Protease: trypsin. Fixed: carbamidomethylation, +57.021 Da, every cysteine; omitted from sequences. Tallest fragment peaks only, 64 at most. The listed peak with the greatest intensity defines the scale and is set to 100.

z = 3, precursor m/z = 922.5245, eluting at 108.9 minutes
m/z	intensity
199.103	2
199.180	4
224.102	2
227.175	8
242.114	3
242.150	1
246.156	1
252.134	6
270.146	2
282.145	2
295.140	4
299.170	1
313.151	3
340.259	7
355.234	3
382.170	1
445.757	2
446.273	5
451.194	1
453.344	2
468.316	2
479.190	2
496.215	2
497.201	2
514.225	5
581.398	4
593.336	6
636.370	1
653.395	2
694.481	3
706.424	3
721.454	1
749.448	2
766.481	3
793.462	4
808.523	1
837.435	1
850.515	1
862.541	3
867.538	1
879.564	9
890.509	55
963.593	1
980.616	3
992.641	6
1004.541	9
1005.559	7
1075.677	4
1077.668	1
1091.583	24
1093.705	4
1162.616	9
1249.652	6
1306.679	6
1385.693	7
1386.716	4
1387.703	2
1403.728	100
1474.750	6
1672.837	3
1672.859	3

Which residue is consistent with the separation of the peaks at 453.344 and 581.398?
Gap 128.054: glutamine (Q), residue mass 128.059.

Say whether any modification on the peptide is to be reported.
No reportable modification.

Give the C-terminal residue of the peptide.
Arginine [R].

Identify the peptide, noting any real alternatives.
LLLLQLNALTPTAPGSASNPSLFSLAR
Chance of being right: 99%
Other possibilities: none in contention

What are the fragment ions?
mz,ion
199.180,a2
224.102,int PGS-H2O
227.175,b2
242.114,int PGS
242.150,int LQ
246.156,y2
252.134,int PTA-H2O
270.146,int PTA
299.170,int LNA
313.151,int APGS
340.259,b3
355.234,int LLQ
445.757,y8++
446.273,y4
453.344,b4
468.316,int LLLQ
514.225,int PGSASN
581.398,b5
593.336,y5
694.481,b6
706.424,y6
793.462,y7
808.523,b7
862.541,b8-NH3
879.564,b8
890.509,y8
992.641,b9
1004.541,y9
1075.677,b10-H2O
1091.583,y10
1093.705,b10
1162.616,y11
1249.652,y12
1306.679,y13
1385.693,y14-H2O
1386.716,y14-NH3
1403.728,y14
1474.750,y15
1672.859,y17

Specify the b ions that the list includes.
b2, b3, b4, b5, b6, b7, b8, b9 and b10.